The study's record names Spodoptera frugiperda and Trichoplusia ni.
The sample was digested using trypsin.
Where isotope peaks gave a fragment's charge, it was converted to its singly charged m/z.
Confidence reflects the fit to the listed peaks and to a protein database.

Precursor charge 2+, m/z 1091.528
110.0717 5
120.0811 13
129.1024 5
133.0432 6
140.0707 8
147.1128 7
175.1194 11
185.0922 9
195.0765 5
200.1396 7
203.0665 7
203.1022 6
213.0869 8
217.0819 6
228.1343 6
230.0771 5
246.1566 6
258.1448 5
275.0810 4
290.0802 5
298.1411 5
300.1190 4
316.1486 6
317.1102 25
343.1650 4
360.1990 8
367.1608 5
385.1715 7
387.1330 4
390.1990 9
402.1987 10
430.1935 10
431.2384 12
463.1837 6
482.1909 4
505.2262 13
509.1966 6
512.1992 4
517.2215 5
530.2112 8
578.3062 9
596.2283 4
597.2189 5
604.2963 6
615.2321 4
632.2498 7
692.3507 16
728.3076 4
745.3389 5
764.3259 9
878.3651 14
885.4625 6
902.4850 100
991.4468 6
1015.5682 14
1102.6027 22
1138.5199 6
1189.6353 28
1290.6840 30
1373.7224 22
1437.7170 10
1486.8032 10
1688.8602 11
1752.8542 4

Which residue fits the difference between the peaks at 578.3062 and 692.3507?
Peak-to-peak difference 114.0445; matches asparagine (N), residue mass 114.0429.

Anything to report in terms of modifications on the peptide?
Yes, list oxidation on M8.

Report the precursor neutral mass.
Evaluating 2 × (m/z − 1.00728) gives 2181.041 Da.

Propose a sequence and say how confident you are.
SDNISDLM(+15.99)TSSLPINFANAR (99%)

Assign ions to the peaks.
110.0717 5 unknown
120.0811 13 Imm-F
129.1024 5 unknown
133.0432 6 unknown
140.0707 8 unknown
147.1128 7 unknown
175.1194 11 y1
185.0922 9 unknown
195.0765 5 unknown
200.1396 7 internal-NI-CO
203.0665 7 b2
203.1022 6 unknown
213.0869 8 unknown
217.0819 6 unknown
228.1343 6 internal-NI
230.0771 5 internal-DN
246.1566 6 y2
258.1448 5 unknown
275.0810 4 unknown
290.0802 5 unknown
298.1411 5 internal-ISD-H2O
300.1190 4 unknown
316.1486 6 internal-ISD
317.1102 25 b3
343.1650 4 unknown
360.1990 8 y3
367.1608 5 unknown
385.1715 7 unknown
387.1330 4 unknown
390.1990 9 unknown
402.1987 10 a4
430.1935 10 b4
431.2384 12 y4
463.1837 6 internal-SDLM(+15.99)
482.1909 4 unknown
505.2262 13 unknown
509.1966 6 unknown
512.1992 4 unknown
517.2215 5 b5
530.2112 8 unknown
578.3062 9 y5
596.2283 4 unknown
597.2189 5 unknown
604.2963 6 unknown
615.2321 4 b6-NH3
632.2498 7 b6
692.3507 16 y6
728.3076 4 b7-NH3
745.3389 5 b7
764.3259 9 unknown
878.3651 14 unknown
885.4625 6 y8-NH3
902.4850 100 y8
991.4468 6 unknown
1015.5682 14 y9
1102.6027 22 y10
1138.5199 6 unknown
1189.6353 28 y11
1290.6840 30 y12
1373.7224 22 y13-CH4SO
1437.7170 10 y13
1486.8032 10 y14-CH4SO
1688.8602 11 y16-CH4SO
1752.8542 4 y16

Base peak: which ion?
m/z 902.4850, ion y8, the last 8 residues (PINFANAR), charge 1+.